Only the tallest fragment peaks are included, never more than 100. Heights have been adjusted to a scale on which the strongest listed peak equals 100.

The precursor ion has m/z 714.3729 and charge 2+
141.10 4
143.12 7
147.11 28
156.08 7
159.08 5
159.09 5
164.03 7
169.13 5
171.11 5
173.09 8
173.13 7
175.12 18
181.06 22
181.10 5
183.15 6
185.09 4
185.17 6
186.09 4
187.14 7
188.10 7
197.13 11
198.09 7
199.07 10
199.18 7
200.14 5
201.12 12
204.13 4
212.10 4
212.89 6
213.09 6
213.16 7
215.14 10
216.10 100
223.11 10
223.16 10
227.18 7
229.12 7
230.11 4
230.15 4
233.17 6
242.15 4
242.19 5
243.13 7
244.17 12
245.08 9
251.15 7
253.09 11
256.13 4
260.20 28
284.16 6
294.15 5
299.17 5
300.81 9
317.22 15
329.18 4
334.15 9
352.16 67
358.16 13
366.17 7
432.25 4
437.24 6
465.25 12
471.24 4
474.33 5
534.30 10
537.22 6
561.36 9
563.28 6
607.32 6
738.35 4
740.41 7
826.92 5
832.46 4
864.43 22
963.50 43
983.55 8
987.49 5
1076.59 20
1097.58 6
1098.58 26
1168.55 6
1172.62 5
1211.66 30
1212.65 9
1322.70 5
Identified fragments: 352.16 (b3), 963.50 (y9), 260.20 (y2), 147.11 (y1), 864.43 (y8), 1076.59 (y10), 317.22 (y3), 465.25 (b4), 334.15 (b3-H2O), 366.17 (DHI internal), 1168.55 (b11), 563.28 (y5), 607.32 (y11^2), 242.19 (y2-H2O), 432.25 (y4)
Rank 1: VDHIVGMLMDGLK
ID confidence: 99%
Lower-ranked matches: none found
Modified residues: none
Elemental formula: C62H106N16O18S2
Calculated mass: 1426.7312 Da
Intensity explained: 31%
Cleavages seen: 9 of 12
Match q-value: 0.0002
Protein: Ectonucleotide pyrophosphatase/phosphodiesterase family member 1 (Enpp1, Q924C3)
Species: Rattus norvegicus
Residues whose order the peaks leave open: V1-D2, G6-L8

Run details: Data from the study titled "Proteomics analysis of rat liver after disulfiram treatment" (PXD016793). The analysed material came from Rattus norvegicus. Sample conditions: strain: Sprague-Dawley; material: liver; treatment: none (standard diet alone); dose: 0 mg/kg body weight; medium: standard diet; time: 12 weeks. Proteins were subjected to digestion with trypsin. The measurements used Q Exactive as the mass spectrometer and HCD for fragmentation.